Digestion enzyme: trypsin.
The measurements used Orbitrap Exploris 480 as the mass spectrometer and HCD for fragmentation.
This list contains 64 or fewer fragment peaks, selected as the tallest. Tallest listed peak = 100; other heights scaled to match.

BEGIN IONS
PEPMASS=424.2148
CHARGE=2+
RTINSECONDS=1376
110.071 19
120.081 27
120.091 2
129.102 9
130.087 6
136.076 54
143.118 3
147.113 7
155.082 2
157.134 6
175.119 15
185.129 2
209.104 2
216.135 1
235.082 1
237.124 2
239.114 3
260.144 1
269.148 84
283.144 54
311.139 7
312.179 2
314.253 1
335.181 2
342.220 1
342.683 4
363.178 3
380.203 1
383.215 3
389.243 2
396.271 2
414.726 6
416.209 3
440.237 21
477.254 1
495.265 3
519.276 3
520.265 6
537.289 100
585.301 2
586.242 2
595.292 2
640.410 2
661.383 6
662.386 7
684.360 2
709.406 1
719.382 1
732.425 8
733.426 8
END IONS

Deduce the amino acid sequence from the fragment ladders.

Precursor at m/z 424.2148 and 2+, hence neutral mass 846.415 Da.

The y series goes from the C-terminus, and its starting value is water plus a proton (19.018):
y1 175.119: +156.101 = R
y2 312.179: +137.060 = H
y3 383.215: +71.036 = A
y4 440.237: +57.022 = G
y5 537.289: +97.052 = P
y6 684.360: +147.071 = F
From the last y ion up to MH+: 163.06 = Y

The match is the peptide YFPGAHR. Its calculated mass is 846.414 Da.

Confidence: near certain
Peak identities: 175.119 is y1 +R, 312.179 is y2 +H, 383.215 is y3 +A, 440.237 is y4 +G, 537.289 is y5 +P, 269.148 is y5²⁺, 684.360 is y6 +F, 342.683 is y6²⁺, 311.139 is b2 +YF, 520.265 is y5-NH3, 283.144 is a2, 155.082 is int. PG, 209.104 is int. AH, 363.178 is int. PGAH, 110.071 is H immonium, 120.081 is F immonium, 136.076 is Y immonium